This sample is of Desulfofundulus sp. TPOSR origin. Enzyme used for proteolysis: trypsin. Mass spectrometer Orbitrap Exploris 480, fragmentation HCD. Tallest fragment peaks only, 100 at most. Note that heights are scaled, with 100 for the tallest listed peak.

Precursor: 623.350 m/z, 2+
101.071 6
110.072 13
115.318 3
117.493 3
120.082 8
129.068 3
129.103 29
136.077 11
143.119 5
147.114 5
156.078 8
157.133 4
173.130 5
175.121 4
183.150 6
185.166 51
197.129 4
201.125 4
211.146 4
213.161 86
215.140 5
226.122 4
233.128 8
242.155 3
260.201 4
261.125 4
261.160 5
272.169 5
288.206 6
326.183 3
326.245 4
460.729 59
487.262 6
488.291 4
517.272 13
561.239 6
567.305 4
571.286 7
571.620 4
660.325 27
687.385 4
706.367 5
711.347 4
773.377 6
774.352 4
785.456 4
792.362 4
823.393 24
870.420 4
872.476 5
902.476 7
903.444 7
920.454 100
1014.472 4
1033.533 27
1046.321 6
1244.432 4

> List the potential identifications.
IVLPYGDQVNK
ID confidence: 0.99

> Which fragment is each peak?
101.071 [Imm-Q] | 129.103 [y1-H2O] | 136.077 [Imm-Y] | 147.114 [y1] | 183.150 [int LP-CO] | 185.166 [a2] | 211.146 [int LP] | 213.161 [b2] | 233.128 [int PY-CO] | 261.125 [int PY] | 261.160 [y2] | 326.245 [b3] | 460.729 [y8(2+)] | 488.291 [y4] | 517.272 [y9(2+)] | 660.325 [y6] | 823.393 [y7] | 920.454 [y8] | 1033.533 [y9]

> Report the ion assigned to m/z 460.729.
You are looking at y8(2+) at m/z 460.729, which corresponds to the last 8 residues (PYGDQVNK), charge 2+.

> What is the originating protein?
MBL fold metallo-hydrolase (GFC01_00960, A0A6N7IMN6, Desulfofundulus thermobenzoicus), residues 195 to 205 (shared; other genes: 1).

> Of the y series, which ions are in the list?
y1, y2, y4, y6, y7, y8 and y9.

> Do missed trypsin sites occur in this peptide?
None present.